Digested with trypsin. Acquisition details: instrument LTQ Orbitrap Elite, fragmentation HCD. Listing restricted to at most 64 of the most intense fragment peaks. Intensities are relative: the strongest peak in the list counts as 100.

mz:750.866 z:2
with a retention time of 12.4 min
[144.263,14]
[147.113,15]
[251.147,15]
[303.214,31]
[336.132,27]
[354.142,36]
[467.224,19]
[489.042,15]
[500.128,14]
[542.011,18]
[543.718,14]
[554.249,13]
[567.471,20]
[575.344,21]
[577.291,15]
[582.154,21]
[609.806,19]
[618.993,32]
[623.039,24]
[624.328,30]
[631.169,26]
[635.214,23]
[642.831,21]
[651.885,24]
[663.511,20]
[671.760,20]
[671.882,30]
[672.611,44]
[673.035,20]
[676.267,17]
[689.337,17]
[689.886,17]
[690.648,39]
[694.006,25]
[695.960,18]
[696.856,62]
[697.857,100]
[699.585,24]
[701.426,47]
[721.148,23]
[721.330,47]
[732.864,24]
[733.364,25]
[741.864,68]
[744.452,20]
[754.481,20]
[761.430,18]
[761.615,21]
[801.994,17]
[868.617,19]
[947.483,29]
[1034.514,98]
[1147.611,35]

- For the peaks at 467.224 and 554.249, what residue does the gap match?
  Gap: 87.025 | Match: serine (S) | Residue mass: 87.032

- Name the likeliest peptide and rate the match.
  ESHLSGETEVEKR
Confidence: firm, 99%

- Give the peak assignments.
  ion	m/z
y9	1034.51
prec-H2O²⁺	741.86
b3	354.14
y10	1147.61
y2	303.21
y8	947.48
b3-H2O	336.13
y11²⁺	642.83
b4	467.22
y6	761.43
b5	554.25

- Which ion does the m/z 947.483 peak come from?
  That peak, m/z 947.483, is y8: the last 8 residues (GETEVEKR), charge 1+.

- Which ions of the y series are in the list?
  y2, y6, y8, y9, y10 and y11.

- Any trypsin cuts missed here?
  1 missed, following K12.

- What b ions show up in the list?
  b3, b4 and b5.